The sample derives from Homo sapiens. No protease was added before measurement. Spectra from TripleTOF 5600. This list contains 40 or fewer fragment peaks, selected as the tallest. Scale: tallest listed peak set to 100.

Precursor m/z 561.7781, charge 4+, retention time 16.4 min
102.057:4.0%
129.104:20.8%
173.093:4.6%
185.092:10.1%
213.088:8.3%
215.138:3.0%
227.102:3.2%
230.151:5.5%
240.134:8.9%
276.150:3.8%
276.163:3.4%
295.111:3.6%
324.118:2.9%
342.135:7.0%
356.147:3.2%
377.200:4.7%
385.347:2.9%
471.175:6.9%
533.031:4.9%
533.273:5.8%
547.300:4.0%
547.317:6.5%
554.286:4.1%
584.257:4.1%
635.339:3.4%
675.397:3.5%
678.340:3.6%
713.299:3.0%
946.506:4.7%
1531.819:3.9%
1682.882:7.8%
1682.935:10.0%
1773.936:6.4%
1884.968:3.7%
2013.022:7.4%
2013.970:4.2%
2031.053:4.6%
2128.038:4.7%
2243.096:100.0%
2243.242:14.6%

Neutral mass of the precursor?
That works out to 2243.083 Da: (m/z − 1.00728) × 4.

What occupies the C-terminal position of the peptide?
That is glutamate (E).

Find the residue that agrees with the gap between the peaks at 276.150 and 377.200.
Observed 101.050, residue mass 101.048, matched to threonine (T).

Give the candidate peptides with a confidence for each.
DPEEIEKEEQAAAEKAVTKE
Certainty: secure, 99%

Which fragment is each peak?
- y2 +KE, 276.150
- y3 +T, 377.200
- y5 +AV, 547.317
- y6 +K, 675.397
- y9 +AAE, 946.506
- y14, 1531.819
- y15^3+ +E, 554.286
- y16 +I, 1773.936
- b2 +DP, 213.088
- b3 +E, 342.135
- b4 +E, 471.175
- b5 +I, 584.257
- b6 +E, 713.299
- y17-H2O, 1884.968
- y18-H2O, 2013.970
- b3-H2O, 324.118
- a2, 185.092
- internal PEE, 356.147

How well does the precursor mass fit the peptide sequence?
Calculated m/z 561.7774 implies an error of +1.2 ppm.